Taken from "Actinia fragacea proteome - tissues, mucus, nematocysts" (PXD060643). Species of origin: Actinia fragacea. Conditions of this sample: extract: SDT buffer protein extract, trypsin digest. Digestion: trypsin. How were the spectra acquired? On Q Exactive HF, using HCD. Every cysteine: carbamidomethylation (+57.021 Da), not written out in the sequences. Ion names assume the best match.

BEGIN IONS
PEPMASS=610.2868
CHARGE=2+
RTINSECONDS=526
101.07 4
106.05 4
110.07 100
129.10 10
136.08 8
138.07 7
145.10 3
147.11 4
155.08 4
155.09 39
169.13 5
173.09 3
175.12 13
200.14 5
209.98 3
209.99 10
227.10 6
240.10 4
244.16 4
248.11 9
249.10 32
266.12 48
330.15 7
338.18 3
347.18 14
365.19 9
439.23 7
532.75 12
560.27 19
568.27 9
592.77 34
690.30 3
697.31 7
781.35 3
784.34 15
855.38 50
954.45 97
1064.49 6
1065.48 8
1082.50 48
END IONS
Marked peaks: Imm-H (110.07), y_8 (954.45), y_7 (855.38), y_9 (1082.50), b_2 (266.12), b_2-NH3 (249.10), y_6 (784.34), b_3-H2O (347.18), y_1 (175.12), y_9-H2O++ (532.75), b_2-H2O (248.11), y_4 (568.27), b_3 (365.19), y_9-NH3 (1065.48), Imm-Y (136.08), y_3 (439.23), y_5 (697.31), y_9-H2O (1064.49), Imm-Q (101.07), b_7 (781.35), y_2 (338.18)
Call: HQVASEETYR
Estimated confidence: 0.99
Mods: none
Elemental formula: C51H78N16O19
Calculated monoisotopic mass: 1218.5629 Da
Error: -3.2 ppm
Backbone bonds with an ion: 9 of 9
Source protein: Spectrin beta chain (LOC116290061, A0A6P8HCV3)
Protein positions: 1340-1349
Precursor neutral mass: 1218.559 Da
Residues whose order the peaks leave open: none